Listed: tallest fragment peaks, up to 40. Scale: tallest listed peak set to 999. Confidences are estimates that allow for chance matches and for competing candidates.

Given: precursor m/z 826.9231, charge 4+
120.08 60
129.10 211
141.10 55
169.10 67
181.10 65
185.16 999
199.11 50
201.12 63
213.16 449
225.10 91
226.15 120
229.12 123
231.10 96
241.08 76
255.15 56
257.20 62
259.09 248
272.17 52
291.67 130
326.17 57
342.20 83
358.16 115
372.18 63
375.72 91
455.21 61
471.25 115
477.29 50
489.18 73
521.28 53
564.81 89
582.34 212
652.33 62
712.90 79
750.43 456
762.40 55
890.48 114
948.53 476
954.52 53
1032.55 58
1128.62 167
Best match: IVEEITEEEVKKPEEPKAPT[Phospho]PTPAPAAAPR (highly likely, 90%)
PTMs: phosphorylation on T20
Formula: C143H235N36O51P
Calculated mass: 3303.6640 Da
Share of listed intensity explained: 88%
Bond coverage: 7 of 29
Measured neutral mass: 3303.663 Da
Assigned peaks: {"141.10": "internal AP-CO", "169.10": "internal AP", "181.10": "internal PT-H2O", "185.16": "a(2)", "199.11": "internal PT", "201.12": "internal VE-CO", "213.16": "b(2)", "226.15": "internal KP", "229.12": "internal VE", "231.10": "internal TE", "241.08": "internal EE-H2O", "255.15": "y(2)-NH3", "257.20": "internal KK", "259.09": "internal EE", "272.17": "y(2)", "291.67": "y(6) 2+", "342.20": "b(3)", "358.16": "internal VEE", "372.18": "internal EEI", "375.72": "y(8) 2+", "471.25": "b(4)", "489.18": "internal TEEE", "564.81": "y(12)-H3PO4 2+", "582.34": "y(6)", "652.33": "internal PEEPKA", "712.90": "y(15)-H3PO4 2+", "750.43": "y(8)", "890.48": "y(18)-H3PO4 2+", "948.53": "y(10)", "954.52": "y(19)-H3PO4 2+", "1128.62": "y(12)-H3PO4"}

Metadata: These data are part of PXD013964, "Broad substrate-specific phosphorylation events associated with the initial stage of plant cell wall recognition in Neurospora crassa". Sample source (organism): Neurospora crassa. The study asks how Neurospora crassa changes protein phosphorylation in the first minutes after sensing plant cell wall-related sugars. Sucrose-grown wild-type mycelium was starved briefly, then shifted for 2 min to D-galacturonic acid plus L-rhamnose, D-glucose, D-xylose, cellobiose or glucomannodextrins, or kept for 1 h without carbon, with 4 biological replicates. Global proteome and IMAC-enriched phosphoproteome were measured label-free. Conditions of this sample: strain: FGSC 2489; genotype: wild type; medium: Vogel's salts, pre-grown on 2% sucrose; treatment: glucomannodextrins; dose: 2 mM; time: 2 minute; extract: IMAC phosphopeptide enrichment. Protease: trypsin. Which instrument? Q Exactive.